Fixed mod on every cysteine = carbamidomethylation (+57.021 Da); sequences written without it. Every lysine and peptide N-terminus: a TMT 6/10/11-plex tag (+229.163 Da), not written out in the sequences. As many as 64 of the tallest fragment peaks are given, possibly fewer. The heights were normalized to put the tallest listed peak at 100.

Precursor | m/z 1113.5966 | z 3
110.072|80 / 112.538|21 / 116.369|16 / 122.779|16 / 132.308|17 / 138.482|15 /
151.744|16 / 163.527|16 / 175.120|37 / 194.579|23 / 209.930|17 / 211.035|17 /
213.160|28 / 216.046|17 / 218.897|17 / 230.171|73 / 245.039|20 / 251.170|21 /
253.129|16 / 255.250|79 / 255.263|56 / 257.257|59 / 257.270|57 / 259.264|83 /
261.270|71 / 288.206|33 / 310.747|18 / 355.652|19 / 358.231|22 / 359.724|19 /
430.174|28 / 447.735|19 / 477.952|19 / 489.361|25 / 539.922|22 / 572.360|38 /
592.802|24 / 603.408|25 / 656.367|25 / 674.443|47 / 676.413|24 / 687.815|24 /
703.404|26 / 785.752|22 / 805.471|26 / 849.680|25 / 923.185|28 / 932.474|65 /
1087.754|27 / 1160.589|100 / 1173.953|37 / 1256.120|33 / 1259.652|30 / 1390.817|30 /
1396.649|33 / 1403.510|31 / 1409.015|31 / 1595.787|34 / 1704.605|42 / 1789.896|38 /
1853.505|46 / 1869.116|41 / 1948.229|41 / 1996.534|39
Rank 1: AGLTMNDIDVFEYHEAFAGQILANLK (0.90)
Mods: only the fixed ones
Bond coverage: 9 of 25
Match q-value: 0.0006
Taxon: Mytilus galloprovincialis
Order taken from the database: A1-G2, L3-T4, N6-D7, I8-D9, F11-L22, L25-K26
Ions assigned:
110.072|80 immonium H / 112.538|21 n/a / 116.369|16 n/a / 122.779|16 n/a / 132.308|17 n/a / 138.482|15 n/a /
151.744|16 n/a / 163.527|16 n/a / 175.120|37 n/a / 194.579|23 n/a / 209.930|17 n/a / 211.035|17 n/a /
213.160|28 n/a / 216.046|17 n/a / 218.897|17 n/a / 230.171|73 cleaved tag / 245.039|20 n/a / 251.170|21 n/a /
253.129|16 n/a / 255.250|79 n/a / 255.263|56 n/a / 257.257|59 n/a / 257.270|57 n/a / 259.264|83 n/a /
261.270|71 n/a / 288.206|33 n/a / 310.747|18 n/a / 355.652|19 n/a / 358.231|22 b2 / 359.724|19 n/a /
430.174|28 EYH internal / 447.735|19 n/a / 477.952|19 n/a / 489.361|25 y2 / 539.922|22 n/a / 572.360|38 b4 /
592.802|24 n/a / 603.408|25 y3 / 656.367|25 n/a / 674.443|47 y4 / 676.413|24 n/a / 687.815|24 n/a /
703.404|26 b5 / 785.752|22 n/a / 805.471|26 n/a / 849.680|25 n/a / 923.185|28 n/a / 932.474|65 b7 /
1087.754|27 n/a / 1160.589|100 b9 / 1173.953|37 n/a / 1256.120|33 n/a / 1259.652|30 b10 / 1390.817|30 n/a /
1396.649|33 n/a / 1403.510|31 n/a / 1409.015|31 n/a / 1595.787|34 n/a / 1704.605|42 n/a / 1789.896|38 n/a /
1853.505|46 n/a / 1869.116|41 n/a / 1948.229|41 n/a / 1996.534|39 n/a

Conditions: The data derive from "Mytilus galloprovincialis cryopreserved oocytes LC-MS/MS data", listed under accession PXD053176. The sample was prepared from Mytilus galloprovincialis. Sample conditions: material: oocytes; multiplexed conditions: seawater control, DMSO 1.5 M, ethylene glycol 1.5 M, each cryoprotectant with flash freezing or monitored slow freezing; fraction: 8. Protease: trypsin. The mass spectrometer used for acquisition was LTQ Orbitrap Elite.